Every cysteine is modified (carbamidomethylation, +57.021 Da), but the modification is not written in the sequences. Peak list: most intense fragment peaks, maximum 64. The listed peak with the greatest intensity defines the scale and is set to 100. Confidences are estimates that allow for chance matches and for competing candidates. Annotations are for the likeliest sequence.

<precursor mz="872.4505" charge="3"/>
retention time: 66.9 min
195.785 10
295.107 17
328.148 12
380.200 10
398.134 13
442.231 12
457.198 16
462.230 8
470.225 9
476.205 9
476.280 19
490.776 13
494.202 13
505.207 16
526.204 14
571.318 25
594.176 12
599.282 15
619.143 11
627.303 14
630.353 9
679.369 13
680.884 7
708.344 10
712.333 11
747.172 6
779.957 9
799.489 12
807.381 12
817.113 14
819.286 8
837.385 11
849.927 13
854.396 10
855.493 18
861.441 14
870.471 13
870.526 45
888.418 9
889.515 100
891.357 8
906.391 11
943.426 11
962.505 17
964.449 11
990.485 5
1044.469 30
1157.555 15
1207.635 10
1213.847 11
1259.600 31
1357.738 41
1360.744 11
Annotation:
889.52	y8
1357.74	y12
679.37	y12(2+)
943.43	b7
1044.47	b8 +T
1157.56	b9 +I
807.38	b13(2+)
328.15	internal TPE
Peptide candidates:
1) KIEDFM(ox)YTITPEEIPFQLGLSK: 0.90
Monoisotopic mass: 2614.3240 Da
Explained intensity: 28%
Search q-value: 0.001

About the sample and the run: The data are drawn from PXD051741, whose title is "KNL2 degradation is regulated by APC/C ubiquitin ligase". Sample species: Arabidopsis thaliana. Sample conditions: extract: IgG bead affinity purification, in-gel tryptic digest. The protease used was trypsin. What were the spectra measured on? maXis.